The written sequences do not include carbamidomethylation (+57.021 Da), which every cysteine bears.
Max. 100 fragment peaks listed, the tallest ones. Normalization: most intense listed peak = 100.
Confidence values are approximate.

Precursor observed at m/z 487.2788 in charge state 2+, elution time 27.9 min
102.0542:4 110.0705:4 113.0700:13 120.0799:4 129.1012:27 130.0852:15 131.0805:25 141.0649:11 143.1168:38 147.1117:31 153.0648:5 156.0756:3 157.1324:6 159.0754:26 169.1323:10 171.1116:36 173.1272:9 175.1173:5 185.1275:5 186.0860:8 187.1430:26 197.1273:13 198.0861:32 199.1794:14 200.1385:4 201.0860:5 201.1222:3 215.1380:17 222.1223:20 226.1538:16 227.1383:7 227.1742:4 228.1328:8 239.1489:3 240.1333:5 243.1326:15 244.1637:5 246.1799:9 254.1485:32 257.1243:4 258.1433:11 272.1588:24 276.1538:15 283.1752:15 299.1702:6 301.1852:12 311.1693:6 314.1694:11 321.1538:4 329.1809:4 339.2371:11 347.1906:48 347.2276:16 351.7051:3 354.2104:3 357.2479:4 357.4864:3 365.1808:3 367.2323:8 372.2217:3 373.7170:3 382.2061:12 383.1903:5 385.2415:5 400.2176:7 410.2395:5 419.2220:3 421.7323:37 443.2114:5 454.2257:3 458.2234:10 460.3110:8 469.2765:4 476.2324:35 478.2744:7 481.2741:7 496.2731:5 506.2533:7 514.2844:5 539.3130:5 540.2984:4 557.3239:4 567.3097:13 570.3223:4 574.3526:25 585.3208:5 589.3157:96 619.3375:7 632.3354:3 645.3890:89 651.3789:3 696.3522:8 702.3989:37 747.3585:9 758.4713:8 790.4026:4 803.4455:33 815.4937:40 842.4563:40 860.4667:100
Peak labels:
y1 +K 147.1117
y2 +E 276.1538
y3 +A 347.1906
y4 +E 476.2324
y5 +L 589.3157
y6 +I 702.3989
y6++ 351.7051
y7 +T 803.4455
y8 +G 860.4667
b2 +IG 171.1116
b3 +T 272.1588
b4 +I 385.2415
y1-H2O 129.1012
y1-NH3 130.0852
y2-H2O 258.1433
y3-H2O 329.1809
y4-H2O 458.2234
y8-H2O 842.4563
y8-H2O++ 421.7323
b3-H2O 254.1485
b4-H2O 367.2323
a2 143.1168
a3 244.1637
a4 357.2479
parent-H2O++ 478.2744
int(GT-CO) 131.0805
int(GT-H2O) 141.0649
int(GT) 159.0754
int(TI-CO) 187.1430
int(TI-H2O) 197.1273
int(IL-CO) 199.1794
int(EA) 201.0860
int(TI) 215.1380
int(IL) 227.1742
int(LE) 243.1326
int(LEA) 314.1694
int(LEAE) 443.2114
immonium E 102.0542
Proposed sequence: IGTILEAEK
Confidence: 0.99
Close rivals: -
Modifications: none
Elemental formula: C43H76N10O15
Monoisotopic mass: 972.5492 Da
Backbone bonds with an ion: 8 of 8
Precursor neutral mass: 972.543 Da
Order not shown by the fragments: none

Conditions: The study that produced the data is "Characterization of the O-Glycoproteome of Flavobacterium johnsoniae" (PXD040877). Organism: Flavobacterium johnsoniae UW101. Conditions of this sample: strain: UW101; material: soluble fraction; extract: SDS-PAGE gel bands, trypsin digest. The digesting enzyme was trypsin. The measurements were made on Orbitrap Fusion Lumos.